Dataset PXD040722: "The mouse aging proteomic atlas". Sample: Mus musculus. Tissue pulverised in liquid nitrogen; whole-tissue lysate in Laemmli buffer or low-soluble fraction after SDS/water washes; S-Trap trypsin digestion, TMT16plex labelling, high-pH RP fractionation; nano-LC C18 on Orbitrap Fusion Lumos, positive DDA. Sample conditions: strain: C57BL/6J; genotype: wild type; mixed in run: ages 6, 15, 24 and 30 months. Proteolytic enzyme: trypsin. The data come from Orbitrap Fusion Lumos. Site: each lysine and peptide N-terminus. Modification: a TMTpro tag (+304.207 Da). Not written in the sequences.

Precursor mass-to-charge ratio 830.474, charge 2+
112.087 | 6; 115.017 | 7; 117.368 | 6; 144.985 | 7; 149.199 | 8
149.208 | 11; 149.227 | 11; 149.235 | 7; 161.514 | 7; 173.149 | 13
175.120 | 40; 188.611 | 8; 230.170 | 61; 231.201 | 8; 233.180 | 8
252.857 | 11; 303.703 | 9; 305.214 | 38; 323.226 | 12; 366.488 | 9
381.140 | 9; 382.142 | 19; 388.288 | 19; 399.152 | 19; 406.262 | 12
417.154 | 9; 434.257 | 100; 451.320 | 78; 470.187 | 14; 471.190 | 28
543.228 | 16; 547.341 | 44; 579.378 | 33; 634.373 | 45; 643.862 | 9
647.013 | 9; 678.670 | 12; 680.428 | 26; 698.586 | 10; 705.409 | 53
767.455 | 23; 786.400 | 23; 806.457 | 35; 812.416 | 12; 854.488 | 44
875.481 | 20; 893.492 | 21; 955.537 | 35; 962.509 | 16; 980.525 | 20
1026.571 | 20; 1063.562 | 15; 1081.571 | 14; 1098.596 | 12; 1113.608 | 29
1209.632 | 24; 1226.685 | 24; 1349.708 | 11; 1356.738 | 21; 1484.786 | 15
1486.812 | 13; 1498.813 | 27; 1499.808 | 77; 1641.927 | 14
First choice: ELSATSSTQK
Reliability: 99%
PTMs: only the fixed ones; Formula: C58[13C]14H124N14[15N]4O25; Calculated monoisotopic mass: 1658.9336 Da; Bond coverage: 9 of 9; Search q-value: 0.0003; Protein: Titin (Ttn, A2ASS6); Species: Mus musculus; Residues whose order the peaks leave open: none
Identified fragments: 451.320 y(1), 579.378 y(2), 680.428 y(3), 767.455 y(4), 854.488 y(5), 955.537 y(6), 1026.571 y(7), 1113.608 y(8), 1226.685 y(9), 434.257 b(1), 547.341 b(2), 634.373 b(3), 705.409 b(4), 806.457 b(5), 893.492 b(6), 980.525 b(7), 1081.571 b(8), 1209.632 b(9), 875.481 b(6)-H2O, 962.509 b(7)-H2O, 1063.562 b(8)-H2O, 406.262 a(1), 305.214 whole tag